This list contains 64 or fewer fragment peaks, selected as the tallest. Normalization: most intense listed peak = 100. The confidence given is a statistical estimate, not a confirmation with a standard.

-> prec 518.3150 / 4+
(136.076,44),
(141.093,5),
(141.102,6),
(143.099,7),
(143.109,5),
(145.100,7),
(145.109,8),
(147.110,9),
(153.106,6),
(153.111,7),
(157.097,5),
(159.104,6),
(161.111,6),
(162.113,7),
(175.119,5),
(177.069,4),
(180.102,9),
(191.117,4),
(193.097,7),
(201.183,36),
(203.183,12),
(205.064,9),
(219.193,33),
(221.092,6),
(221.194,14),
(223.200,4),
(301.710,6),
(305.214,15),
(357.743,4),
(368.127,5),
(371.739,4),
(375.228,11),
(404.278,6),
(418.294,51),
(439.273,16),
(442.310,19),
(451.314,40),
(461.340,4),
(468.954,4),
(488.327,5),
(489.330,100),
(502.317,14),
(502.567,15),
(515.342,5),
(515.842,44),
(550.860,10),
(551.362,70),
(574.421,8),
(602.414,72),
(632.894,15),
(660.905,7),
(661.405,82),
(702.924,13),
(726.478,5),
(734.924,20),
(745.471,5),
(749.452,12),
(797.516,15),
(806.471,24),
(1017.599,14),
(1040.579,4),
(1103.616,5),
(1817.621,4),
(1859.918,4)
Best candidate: [+304.2054]-IALM[+15.9949]GYAFK[+304.2054]K[+304.2054] (0.99)
Precursor error: -8.0 ppm
Explained intensity: 68%
Observed mass: 2069.231 Da
Annotated peaks: y1 (451.31), y2++ (442.31), y3++ (515.84), y4++ (551.36), y5++ (632.89), y6++ (661.41), y7++ (734.92), b1 (418.29), b2 (489.33), b3 (602.41), b4 (749.45), b5 (806.47), b7 (1040.58), y7-CH4SO++ (702.92), a2 (461.34), a3 (574.42), prec-CH4SO++++ (502.32), internal M[+15.9949]G-CO (177.07), internal GY-CO (193.10), internal M[+15.9949]G (205.06), internal GY (221.09), internal M[+15.9949]GY (368.13), Y immonium (136.08), cleaved tag (305.21), prec-CH4SO++++ isotope (502.57)

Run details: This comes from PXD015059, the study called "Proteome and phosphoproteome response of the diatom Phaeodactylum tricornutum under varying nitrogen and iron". The analysed material came from Phaeodactylum tricornutum. The instrument was LTQ Orbitrap Velos.